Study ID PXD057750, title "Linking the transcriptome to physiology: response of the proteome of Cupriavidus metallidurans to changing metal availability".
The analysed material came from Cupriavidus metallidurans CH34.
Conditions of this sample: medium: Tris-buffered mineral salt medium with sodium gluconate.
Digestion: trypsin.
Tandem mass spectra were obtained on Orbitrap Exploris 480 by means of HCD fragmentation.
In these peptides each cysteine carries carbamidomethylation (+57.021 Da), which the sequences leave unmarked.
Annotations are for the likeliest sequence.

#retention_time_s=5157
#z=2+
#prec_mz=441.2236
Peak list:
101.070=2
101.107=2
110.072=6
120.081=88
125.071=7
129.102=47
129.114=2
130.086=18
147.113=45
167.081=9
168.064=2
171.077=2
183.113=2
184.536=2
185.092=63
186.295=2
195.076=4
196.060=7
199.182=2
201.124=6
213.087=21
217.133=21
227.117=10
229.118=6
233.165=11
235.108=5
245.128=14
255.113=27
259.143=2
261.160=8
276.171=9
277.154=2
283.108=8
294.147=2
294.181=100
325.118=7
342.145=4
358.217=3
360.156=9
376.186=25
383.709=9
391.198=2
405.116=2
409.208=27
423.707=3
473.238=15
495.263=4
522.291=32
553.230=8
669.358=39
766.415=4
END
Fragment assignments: y1 +K (147.113), y2 +F (294.181), y3 +N(+0.98) (409.208), y4 +L (522.291), y5 +F (669.358), y6 +P (766.415), y6++ (383.709), b2 +DP (213.087), b3 +F (360.156), b4 +L (473.238), y1-H2O (129.102), y1-NH3 (130.086), y2-H2O (276.171), y2-NH3 (277.154), y3-H2O (391.198), b2-H2O (195.076), b3-H2O (342.145), a2 (185.092), int(LN(+0.98)-CO) (201.124), int(PF-CO) (217.133), int(LN(+0.98)) (229.118), int(FL-CO) (233.165), int(PF) (245.128), int(FL) (261.160), int(FLN(+0.98)) (376.186), Imm-K (101.107), Imm-F (120.081)
Candidate peptides:
1) DPFLN(+0.98)FK 99%
Modified residues: deamidation on N5
Intensity explained: 83%
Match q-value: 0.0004
Protein's organism: Cupriavidus metallidurans
Measured neutral mass: 880.433 Da
Order taken from the database: none